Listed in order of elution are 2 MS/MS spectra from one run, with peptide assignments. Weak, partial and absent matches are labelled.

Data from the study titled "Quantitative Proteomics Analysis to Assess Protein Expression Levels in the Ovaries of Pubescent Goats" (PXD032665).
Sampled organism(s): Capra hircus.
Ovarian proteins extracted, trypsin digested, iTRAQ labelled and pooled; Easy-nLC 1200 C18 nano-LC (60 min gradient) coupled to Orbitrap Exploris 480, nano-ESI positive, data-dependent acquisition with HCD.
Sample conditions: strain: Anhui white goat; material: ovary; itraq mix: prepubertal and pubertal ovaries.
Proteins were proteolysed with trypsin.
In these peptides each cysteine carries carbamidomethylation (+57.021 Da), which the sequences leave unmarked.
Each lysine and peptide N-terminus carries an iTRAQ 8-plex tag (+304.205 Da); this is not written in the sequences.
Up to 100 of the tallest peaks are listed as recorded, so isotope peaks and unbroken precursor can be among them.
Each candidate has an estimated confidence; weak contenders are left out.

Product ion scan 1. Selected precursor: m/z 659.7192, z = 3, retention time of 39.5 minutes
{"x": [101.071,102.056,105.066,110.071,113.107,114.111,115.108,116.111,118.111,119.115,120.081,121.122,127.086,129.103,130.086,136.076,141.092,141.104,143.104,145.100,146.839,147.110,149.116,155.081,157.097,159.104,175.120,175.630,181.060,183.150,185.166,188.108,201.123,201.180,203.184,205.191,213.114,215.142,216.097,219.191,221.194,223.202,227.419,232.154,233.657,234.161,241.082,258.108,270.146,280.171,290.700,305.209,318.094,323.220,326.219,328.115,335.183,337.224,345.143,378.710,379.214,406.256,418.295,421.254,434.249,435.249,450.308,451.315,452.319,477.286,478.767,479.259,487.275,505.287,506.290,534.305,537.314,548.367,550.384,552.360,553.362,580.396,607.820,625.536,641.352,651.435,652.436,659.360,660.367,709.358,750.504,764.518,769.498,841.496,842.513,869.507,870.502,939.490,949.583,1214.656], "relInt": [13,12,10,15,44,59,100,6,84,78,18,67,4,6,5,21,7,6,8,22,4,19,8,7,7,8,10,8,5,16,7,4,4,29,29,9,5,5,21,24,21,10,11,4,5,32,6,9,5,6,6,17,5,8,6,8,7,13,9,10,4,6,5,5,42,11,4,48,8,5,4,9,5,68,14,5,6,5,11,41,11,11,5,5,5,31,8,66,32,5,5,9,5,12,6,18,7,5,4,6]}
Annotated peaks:
imm Q: 101.071
imm E: 102.056
reporter ion: 113.107
reporter ion: 114.111
reporter ion: 115.108
reporter ion: 116.111
reporter ion: 118.111
reporter ion: 119.115
reporter ion: 121.122
whole tag: 305.209
y3(2+): 326.219
a1: 406.256
b1: 434.249
b1 iso1: 435.249
y1: 451.315
y1 iso1: 452.319
a2: 477.286
b2-H2O: 487.275
b2: 505.287
b2 iso1: 506.290
y2: 552.360
y2 iso1: 553.362
b4-H2O: 641.352
y3: 651.435
y3 iso1: 652.436
y4: 764.518
b6: 869.507
b6 iso1: 870.502
Potential peptides:
1. EAPGPISQELVTK (prob. 0.95)
Error: -2.3 ppm; Share of listed intensity explained: 52%; Protein's organism: Capra hircus

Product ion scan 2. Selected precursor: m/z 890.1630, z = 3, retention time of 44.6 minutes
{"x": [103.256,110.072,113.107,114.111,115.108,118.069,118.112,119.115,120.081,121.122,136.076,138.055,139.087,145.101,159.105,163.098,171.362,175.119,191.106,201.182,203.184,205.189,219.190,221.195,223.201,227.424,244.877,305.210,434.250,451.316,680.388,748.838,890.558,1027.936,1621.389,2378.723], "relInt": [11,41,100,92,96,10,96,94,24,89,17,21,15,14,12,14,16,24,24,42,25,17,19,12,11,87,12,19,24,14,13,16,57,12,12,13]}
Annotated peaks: none made
Potential peptides: not identified